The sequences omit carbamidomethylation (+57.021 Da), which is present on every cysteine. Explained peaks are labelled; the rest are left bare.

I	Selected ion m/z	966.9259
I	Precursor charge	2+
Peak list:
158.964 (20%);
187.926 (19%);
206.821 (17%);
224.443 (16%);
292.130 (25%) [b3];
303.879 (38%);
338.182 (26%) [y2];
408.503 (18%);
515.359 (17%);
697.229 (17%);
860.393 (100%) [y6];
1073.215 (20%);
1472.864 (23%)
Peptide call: YGAYLNEFDPYFDYR - low

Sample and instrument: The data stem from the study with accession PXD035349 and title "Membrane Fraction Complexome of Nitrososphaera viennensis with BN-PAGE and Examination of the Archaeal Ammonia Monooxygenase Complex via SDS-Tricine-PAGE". The sample analysed here came from Nitrososphaera viennensis EN76. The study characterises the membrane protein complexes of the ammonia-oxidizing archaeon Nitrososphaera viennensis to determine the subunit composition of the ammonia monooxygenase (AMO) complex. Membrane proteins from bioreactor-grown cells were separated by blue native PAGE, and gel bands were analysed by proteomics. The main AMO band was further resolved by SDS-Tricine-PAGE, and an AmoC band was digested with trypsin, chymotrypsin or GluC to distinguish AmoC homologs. Membrane fractions were isolated by ultracentrifugation, solubilised with DDM and separated by 3-12% BN-PAGE or 15% SDS-Tricine-PAGE. Gel bands were reduced, alkylated and digested with trypsin, chymotrypsin or GluC, then desalted on C18 StageTips. Analysis by nanoLC-MS/MS on a Q Exactive HF-X with HCD. Recorded for this sample: strain: EN76; material: membrane fraction; medium: freshwater medium with ammonium chloride and pyruvate; setting: continuous bioreactor culture; extract: n-dodecyl-beta-D-maltoside solubilised membrane proteins, gel bands. Proteins were digested with trypsin. These are deconvoluted peaks, so an ion of higher charge, the precursor included, can appear at its 1+ m/z.